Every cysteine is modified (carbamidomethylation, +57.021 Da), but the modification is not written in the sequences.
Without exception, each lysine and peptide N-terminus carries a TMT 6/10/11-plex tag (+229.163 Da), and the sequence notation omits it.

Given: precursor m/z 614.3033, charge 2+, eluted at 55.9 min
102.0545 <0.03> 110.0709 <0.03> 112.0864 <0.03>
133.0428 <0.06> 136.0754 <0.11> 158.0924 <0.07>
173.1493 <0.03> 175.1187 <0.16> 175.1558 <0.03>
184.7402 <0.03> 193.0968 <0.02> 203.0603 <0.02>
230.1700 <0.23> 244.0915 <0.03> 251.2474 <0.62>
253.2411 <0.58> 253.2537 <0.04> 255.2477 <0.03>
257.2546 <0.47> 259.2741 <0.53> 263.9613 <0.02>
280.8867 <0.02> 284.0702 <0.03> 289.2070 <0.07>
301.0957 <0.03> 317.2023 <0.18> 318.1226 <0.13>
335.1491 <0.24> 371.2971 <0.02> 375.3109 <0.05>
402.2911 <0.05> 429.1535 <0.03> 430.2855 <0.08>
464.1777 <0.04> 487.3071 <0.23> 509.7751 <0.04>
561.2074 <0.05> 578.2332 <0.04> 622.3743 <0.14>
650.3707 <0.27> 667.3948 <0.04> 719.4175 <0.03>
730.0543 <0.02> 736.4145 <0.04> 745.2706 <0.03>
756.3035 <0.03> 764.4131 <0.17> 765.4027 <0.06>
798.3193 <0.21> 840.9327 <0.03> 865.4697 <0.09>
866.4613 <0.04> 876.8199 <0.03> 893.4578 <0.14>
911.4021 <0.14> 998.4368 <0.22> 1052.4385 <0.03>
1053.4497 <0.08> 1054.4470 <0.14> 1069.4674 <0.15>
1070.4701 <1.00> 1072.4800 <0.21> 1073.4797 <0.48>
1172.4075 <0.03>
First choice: SIGYNECR
How sure: very strong
PTMs: only the fixed ones | Monoisotopic mass: 1226.5917 Da | Precursor error: +0.3 ppm | Share of listed intensity explained: 35% | Protein match: Uncharacterized protein (MGAL_10B061575, A0A8B6EA84) | Organism: Mytilus galloprovincialis | Order taken from the database: none
Fragment assignments:
y1: 175.1187
y2: 335.1491
y4: 578.2332
y6: 798.3193
y7: 911.4021
b1: 317.2023
b2: 430.2855
b3: 487.3071
b4: 650.3707
b5: 764.4131
b6: 893.4578
y1-NH3: 158.0924
y2-NH3: 318.1226
y4-NH3: 561.2074
a1: 289.2070
a2: 402.2911
a4: 622.3743
a5: 736.4145
internal GYNE: 464.1777
Imm-E: 102.0545
Imm-R-NH3: 112.0864
Imm-C(cam): 133.0428
Imm-Y: 136.0754
tag ion: 230.1700

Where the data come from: This sample is of Mytilus galloprovincialis origin. Recorded for this sample: run type: fraction series; material: gills; mixed conditions: control, solvent control (acetone) and TDCPP 10 µg/L at 7 and 28 days; extract: high pH reversed-phase peptide fraction; fraction: fraction 7. Proteins were subjected to digestion with trypsin. MS instrument: LTQ Orbitrap Elite.